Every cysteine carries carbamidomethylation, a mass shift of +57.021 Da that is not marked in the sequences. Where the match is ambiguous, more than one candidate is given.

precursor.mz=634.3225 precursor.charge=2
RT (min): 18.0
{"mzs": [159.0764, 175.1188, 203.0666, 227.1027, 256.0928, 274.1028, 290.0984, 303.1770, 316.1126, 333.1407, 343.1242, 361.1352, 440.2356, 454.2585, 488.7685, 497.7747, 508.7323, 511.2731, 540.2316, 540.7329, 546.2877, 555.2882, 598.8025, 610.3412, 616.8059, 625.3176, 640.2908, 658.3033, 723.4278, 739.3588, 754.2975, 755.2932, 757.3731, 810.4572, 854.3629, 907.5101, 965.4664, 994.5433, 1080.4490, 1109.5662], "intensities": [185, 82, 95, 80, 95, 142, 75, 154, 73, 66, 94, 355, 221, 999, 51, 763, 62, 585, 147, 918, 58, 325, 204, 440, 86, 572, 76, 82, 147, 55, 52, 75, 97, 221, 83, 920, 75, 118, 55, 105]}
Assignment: ASDSPSLVAHQR, very strong, 99%
Modified residues: none
Elemental formula: C52H86N18O19
Calculated monoisotopic mass: 1266.6317 Da
Error: -1.0 ppm
Measured neutral mass: 1266.630 Da
Order not shown by the fragments: none
Annotated peaks:
* 454.2585 = y8 2+
* 907.5101 = y8
* 497.7747 = y9 2+
* 511.2731 = y4
* 625.3176 = prec-H2O 2+
* 610.3412 = y5
* 361.1352 = b4
* 555.2882 = y10 2+
* 810.4572 = y7
* 440.2356 = y3
* 598.8025 = y11 2+
* 159.0764 = b2
* 303.1770 = y2
* 723.4278 = y6
* 274.1028 = b3
* 994.5433 = y9
* 1109.5662 = y10
* 757.3731 = b8
* 256.0928 = b3-H2O
* 203.0666 = SD internal
* 343.1242 = b4-H2O
* 175.1188 = y1
* 658.3033 = b7
* 640.2908 = b7-H2O
* 965.4664 = b10
* 290.0984 = SDS internal
* 333.1407 = a4
* 546.2877 = y10-H2O 2+
* 739.3588 = b8-H2O
* 488.7685 = y9-H2O 2+

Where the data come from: The sample: run type: standard. Fragmentation mode: HCD. The peptides are synthetic standards.